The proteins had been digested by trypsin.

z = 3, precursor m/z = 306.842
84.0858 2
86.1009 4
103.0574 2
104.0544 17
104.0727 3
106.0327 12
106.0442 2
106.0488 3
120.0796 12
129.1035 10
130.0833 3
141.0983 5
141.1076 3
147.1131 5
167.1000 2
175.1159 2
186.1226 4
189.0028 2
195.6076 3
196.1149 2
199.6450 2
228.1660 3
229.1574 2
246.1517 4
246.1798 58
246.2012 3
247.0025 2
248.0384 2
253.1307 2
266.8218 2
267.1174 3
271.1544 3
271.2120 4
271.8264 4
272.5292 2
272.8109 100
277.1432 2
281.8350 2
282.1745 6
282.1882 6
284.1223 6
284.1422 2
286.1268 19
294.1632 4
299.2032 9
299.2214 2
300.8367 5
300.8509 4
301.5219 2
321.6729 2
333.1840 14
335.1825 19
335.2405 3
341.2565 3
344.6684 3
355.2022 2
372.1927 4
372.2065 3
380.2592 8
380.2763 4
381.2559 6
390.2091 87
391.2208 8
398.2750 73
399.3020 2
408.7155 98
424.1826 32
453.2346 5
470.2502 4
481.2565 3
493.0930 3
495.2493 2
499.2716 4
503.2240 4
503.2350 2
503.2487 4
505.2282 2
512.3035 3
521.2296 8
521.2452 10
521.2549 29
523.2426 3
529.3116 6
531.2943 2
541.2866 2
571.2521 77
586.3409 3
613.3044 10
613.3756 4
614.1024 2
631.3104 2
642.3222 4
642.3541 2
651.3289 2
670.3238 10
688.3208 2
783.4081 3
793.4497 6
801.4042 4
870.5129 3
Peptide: K[Carbamidomethyl]IVMGSAR
Chance of being right: 70%
Next best: [Carbamidomethyl]-KIVMGSAR (15%)
Localization is not certain.
Source protein: Large ribosomal subunit protein uL11 (rplK, P66052)
Organism: Helicobacter pylori
Fragment matches, assuming the first: [(104.0544, "imm M"), (167.1000, "y3 2+"), (175.1159, "y1"), (195.6076, "y4 2+"), (199.6450, "b3 2+"), (246.1517, "y2"), (271.2120, "a2"), (299.2032, "b2"), (300.8367, "prec-H2O 3+"), (333.1840, "y3"), (372.1927, "y4-H2O"), (380.2592, "b3-H2O"), (381.2559, "b3-NH3"), (390.2091, "y4"), (398.2750, "b3"), (503.2350, "y5-H2O"), (521.2549, "y5"), (529.3116, "b4"), (586.3409, "b5")]